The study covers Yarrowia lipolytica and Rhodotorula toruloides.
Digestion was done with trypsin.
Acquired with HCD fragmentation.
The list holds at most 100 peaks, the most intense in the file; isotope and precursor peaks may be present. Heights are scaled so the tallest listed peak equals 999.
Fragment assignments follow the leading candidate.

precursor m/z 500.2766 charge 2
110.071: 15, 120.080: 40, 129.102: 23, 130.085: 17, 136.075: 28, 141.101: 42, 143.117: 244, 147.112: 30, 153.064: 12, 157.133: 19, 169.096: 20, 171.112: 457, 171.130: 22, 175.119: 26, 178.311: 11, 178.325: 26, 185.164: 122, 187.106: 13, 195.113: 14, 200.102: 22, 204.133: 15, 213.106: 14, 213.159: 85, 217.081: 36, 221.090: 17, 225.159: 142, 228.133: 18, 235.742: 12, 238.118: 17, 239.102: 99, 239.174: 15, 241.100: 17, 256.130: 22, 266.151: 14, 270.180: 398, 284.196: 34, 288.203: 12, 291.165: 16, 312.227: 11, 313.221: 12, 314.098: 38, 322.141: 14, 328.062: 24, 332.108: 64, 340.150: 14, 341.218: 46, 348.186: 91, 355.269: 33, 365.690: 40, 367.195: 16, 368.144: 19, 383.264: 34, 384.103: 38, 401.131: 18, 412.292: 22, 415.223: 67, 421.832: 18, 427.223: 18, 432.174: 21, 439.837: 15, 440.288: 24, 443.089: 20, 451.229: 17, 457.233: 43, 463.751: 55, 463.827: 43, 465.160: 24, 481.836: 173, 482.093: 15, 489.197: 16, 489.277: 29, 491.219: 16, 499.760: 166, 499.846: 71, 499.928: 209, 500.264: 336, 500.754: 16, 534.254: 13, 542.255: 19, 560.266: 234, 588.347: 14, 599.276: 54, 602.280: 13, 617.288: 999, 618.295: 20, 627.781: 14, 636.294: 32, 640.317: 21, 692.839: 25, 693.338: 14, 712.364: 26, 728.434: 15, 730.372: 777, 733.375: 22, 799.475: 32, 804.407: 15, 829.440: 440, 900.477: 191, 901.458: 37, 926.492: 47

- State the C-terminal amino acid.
  Lysine, symbol K.

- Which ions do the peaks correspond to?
  y1 +K (147.11) | y2 +G (204.13) | y3 +S (291.17) | y4 +G (348.19) | y6 +PN[Deamidated] (560.27) | y7 +G (617.29) | y8 +L (730.37) | y8^2 (365.69) | y9 +V (829.44) | y9^2 (415.22) | y10 +A (900.48) | b2 +VA (171.11) | b3 +V (270.18) | b4 +L (383.26) | b5 +G (440.29) | y1-H2O (129.10) | y1-NH3 (130.09) | y2-NH3 (187.11) | y6-H2O (542.26) | y7-H2O (599.28) | y8-H2O (712.36) | a2 (143.12) | a4 (355.27) | a5 (412.29) | VL-CO internal (185.16) | VL internal (213.16) | AVL internal (284.20) | AVLG internal (341.22) | y7 M+1 (618.30)

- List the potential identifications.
  VAVLGPN[Deamidated]GSGK
P(correct): 0.98

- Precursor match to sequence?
  Theoretical m/z 500.2771; mass error -1.0 ppm.

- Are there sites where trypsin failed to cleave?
  None.